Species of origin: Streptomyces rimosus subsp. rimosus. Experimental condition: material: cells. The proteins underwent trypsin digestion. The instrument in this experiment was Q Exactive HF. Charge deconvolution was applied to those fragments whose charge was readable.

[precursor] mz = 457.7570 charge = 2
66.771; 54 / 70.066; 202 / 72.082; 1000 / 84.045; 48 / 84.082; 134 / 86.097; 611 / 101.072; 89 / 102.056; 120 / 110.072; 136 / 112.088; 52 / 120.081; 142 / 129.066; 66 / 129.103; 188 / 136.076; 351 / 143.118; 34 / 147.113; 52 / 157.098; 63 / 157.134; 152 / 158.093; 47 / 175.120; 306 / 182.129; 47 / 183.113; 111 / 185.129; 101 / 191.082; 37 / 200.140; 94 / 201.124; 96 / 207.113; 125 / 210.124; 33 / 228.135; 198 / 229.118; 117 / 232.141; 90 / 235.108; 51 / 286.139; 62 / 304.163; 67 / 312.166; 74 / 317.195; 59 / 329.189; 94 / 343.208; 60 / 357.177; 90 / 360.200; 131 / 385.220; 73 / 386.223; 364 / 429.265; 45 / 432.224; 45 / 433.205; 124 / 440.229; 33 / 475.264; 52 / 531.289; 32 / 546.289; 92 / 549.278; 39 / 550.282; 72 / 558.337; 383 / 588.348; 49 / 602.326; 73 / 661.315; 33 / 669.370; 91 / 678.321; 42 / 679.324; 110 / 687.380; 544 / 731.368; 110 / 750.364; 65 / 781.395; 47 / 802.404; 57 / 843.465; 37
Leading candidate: AGVEVVQGR (confidence 0.99)
PTMs: none | Explained intensity: 42% | Backbone bonds with an ion: 7 of 8 | Source protein: Lipid II:glycine glycyltransferase (femX1, A0ABY3Z479) | Taxon: Streptomyces rimosus | Precursor neutral mass: 913.499 Da | Order taken from the database: none
Fragment matches:
- y1, 175.120
- y2, 232.141
- y3, 360.200
- y5, 558.337
- y6, 687.380
- y8, 843.465
- b2, 129.066
- b3, 228.135
- b4, 357.177
- y1-17, 158.093
- y6-18, 669.370
- b3-18, 210.124
- a2, 101.072
- a3, 200.140
- int GVE, 286.139
- Imm-V, 72.082
- Imm-E-18, 84.045
- Imm-E, 102.056
- Imm-R-17, 112.088